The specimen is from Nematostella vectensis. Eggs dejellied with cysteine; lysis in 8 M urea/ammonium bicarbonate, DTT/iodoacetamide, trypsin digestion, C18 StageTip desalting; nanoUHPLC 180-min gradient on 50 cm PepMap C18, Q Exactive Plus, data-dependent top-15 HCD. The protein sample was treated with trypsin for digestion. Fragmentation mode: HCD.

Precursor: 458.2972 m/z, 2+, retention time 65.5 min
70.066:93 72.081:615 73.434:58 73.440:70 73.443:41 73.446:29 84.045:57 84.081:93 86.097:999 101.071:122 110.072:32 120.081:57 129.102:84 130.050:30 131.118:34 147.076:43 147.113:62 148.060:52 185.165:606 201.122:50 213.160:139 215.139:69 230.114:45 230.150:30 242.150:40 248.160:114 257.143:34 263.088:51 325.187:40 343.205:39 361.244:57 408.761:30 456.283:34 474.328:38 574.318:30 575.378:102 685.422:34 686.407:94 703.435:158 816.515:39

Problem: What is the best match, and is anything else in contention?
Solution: {"VLQTLLTK": "almost certain, 99%"}

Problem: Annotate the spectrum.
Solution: immonium V (72.081); immonium Q-NH3 (84.045); immonium K-NH3 (84.081); immonium L/I (86.097); immonium Q (101.071); y1-H2O+ (129.102); y1+ (147.113); a2+ (185.165); b2+ (213.160); int(TL) (215.139); int(QT) (230.114); y2-H2O+ (230.150); int(LQ) (242.150); y2+ (248.160); y3+ (361.244); y7++ (408.761); int(LQTL) (456.283); y4+ (474.328); y5+ (575.378); y6-H2O+ (685.422); y6-NH3+ (686.407); y6+ (703.435); y7+ (816.515)

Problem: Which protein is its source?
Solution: Adenylyl cyclase-associated protein (NEMVEDRAFT_v1g161560, A7RQH5), residues 97 to 104.

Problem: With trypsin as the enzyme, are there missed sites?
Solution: None were missed.

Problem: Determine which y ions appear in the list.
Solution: y1, y2, y3, y4, y5, y6 and y7.

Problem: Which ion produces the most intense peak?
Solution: The peak at m/z 86.097 comes from immonium L/I, that is, the immonium ion of leucine or isoleucine.